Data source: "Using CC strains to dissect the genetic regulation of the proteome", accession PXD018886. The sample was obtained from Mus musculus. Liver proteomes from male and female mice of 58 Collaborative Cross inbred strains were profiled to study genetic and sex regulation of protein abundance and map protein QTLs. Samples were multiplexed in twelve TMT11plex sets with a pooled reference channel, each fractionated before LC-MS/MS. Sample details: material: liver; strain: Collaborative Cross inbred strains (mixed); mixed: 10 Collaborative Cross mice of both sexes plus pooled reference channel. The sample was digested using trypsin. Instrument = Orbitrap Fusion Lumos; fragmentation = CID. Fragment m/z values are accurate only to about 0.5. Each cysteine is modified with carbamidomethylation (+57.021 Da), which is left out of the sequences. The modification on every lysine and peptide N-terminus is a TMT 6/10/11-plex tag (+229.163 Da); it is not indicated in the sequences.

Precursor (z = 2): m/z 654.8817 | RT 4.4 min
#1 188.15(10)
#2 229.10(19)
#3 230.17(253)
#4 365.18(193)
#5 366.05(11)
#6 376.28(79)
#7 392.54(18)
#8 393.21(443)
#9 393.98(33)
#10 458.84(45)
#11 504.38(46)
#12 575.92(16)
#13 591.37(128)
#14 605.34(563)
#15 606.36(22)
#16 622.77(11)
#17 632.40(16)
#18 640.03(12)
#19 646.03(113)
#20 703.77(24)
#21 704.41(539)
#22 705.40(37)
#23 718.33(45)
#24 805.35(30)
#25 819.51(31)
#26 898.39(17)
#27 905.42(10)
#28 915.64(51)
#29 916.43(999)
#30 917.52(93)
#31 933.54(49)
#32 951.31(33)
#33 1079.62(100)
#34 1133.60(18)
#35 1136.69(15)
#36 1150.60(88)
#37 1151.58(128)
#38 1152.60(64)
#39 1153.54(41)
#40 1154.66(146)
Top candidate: YPDISQK
ID confidence: 0.99
Theoretical neutral mass: 1307.7491 Da; Matched intensity: 75%; Bonds covered: 6 of 6; Precursor neutral mass: 1307.749 Da
Assigned peaks: 376.28 = y1 | 504.38 = y2 | 591.37 = y3 | 704.41 = y4 | 819.51 = y5 | 916.43 = y6 | 458.84 = y6++ | 393.21 = b1 | 605.34 = b3 | 718.33 = b4 | 805.35 = b5 | 933.54 = b6 | 365.18 = a1 | 646.03 = prec-H2O++ | 606.36 = b3 isotope | 705.40 = y4 isotope | 917.52 = y6 isotope